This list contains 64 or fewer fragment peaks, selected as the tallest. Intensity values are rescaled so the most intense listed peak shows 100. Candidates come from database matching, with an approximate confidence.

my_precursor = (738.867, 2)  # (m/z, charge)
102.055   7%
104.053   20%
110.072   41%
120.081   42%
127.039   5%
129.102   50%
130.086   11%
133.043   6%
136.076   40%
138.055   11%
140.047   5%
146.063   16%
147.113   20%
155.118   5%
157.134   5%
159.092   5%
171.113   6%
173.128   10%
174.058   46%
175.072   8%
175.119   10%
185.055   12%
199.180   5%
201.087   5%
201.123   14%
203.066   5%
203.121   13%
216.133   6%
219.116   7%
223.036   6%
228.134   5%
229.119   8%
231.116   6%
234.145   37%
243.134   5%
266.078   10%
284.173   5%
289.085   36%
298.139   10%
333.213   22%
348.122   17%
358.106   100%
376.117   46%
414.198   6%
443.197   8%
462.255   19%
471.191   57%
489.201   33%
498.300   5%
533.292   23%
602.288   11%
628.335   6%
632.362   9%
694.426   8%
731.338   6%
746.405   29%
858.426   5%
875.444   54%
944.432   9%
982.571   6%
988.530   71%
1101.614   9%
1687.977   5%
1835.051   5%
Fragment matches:
358.11,b3-18
988.53,y9
471.19,b4-18
875.44,y8
129.10,y1-18
376.12,b3
174.06,b1
234.15,y2
289.09,b2
489.20,b4
746.41,y7
533.29,y5
333.21,y3
147.11,y1
104.05,imm. M
462.26,y4
348.12,a3
146.06,a1
201.12,int(SL)
185.06,int(DS-18)
602.29,b5
130.09,y1-17
173.13,int(SL-28)
944.43,b8
632.36,y6
1101.61,y10
229.12,int(EV)
175.07,int(DS-28)
102.06,imm. E
216.13,y2-18
414.20,int(ENVA)
171.11,int(VA)
858.43,y8-17
243.13,int(LE)
201.09,int(AE)
203.07,int(DS)
Suggested sequence: (ac)-MDSLLENVAEVSK
Assignment confidence: confident, 99%
PTMs: acetylation on the N-terminus | Formula: C62H105N15O24S | Calculated monoisotopic mass: 1475.7178 Da | Bond coverage: 12 of 12 | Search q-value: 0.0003 | Order taken from the database: none

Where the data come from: Taxon: Nematostella vectensis. The protein sample was treated with trypsin for digestion. The spectra were recorded on Q Exactive. Fragments with a clear isotope pattern were recalculated as singly charged ions.